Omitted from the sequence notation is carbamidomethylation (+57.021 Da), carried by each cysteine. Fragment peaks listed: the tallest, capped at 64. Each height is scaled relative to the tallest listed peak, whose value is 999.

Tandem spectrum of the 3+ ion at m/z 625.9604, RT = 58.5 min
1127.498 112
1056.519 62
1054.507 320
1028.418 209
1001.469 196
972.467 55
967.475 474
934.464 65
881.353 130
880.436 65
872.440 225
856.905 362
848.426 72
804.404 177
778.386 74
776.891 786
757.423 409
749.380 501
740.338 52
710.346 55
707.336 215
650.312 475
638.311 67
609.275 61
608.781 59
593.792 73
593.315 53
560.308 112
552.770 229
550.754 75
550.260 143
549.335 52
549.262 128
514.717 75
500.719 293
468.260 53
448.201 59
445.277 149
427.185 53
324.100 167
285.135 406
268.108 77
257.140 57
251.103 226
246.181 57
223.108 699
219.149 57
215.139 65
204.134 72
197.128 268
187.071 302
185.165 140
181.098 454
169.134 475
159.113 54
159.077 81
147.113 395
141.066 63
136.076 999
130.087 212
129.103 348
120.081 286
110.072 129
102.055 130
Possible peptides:
  YCGERSQFVVTSNSNK (99%)
Modifications: only the fixed ones
Theoretical neutral mass: 1874.8581 Da
Precursor mass error: +0.7 ppm
Intensity explained: 49%
Backbone bonds with an ion: 8 of 15
From protein: Suppressor of tumorigenicity 14 protein (ST14, Q9Y5Y6)
Residues: 409-424
Organism: Homo sapiens
Measured neutral mass: 1874.859 Da
Peak assignments: 147.113 -> y1 | 549.262 -> y5 | 650.312 -> y6 | 749.380 -> y7 | 776.891 -> y14^2 | 856.905 -> y15^2 | 324.100 -> b2 | 881.353 -> b7 | 1028.418 -> b8 | 514.717 -> b8^2 | 1127.498 -> b9 | 129.103 -> y1-H2O | 130.087 -> y1-NH3 | 223.108 -> y4-NH3^2 | 159.077 -> GE-CO internal | 187.071 -> GE internal | 102.055 -> E immonium | 120.081 -> F immonium | 136.076 -> Y immonium

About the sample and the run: The sample was sourced from Homo sapiens. Sample conditions: material: colorectal tissue, microdissected cells (FFPE); clinical group: adenoma. Proteolysis was carried out with trypsin. Fragmentation used: HCD.